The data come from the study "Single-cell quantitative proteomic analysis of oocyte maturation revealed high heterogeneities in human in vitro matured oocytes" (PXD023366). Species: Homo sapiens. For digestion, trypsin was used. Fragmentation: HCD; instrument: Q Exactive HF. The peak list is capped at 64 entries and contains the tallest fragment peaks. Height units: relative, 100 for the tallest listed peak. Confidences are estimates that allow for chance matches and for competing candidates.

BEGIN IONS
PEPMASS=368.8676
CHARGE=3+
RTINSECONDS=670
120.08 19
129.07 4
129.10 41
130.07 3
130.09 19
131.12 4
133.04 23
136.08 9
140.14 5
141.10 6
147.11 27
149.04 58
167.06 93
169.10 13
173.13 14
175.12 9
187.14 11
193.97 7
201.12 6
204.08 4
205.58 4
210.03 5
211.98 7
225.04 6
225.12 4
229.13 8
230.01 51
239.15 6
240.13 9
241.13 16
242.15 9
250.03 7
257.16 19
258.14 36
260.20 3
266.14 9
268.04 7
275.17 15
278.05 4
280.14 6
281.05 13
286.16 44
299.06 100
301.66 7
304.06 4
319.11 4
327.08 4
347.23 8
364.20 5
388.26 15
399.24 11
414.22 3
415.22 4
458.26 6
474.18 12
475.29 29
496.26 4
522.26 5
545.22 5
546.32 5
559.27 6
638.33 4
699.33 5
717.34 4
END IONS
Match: QAAC[Carbamidomethyl]KTGQIK (less likely)
Neutral mass: 1103.581 Da
Peak identities: y1-H2O at 129.10, y1 at 147.11, imm(C(cam)) at 133.04, y1-NH3 at 130.09, y3 at 388.26, b5++ at 280.14, b5 at 559.27, y5 at 546.32, b7-H2O at 699.33, b7 at 717.34, y2 at 260.20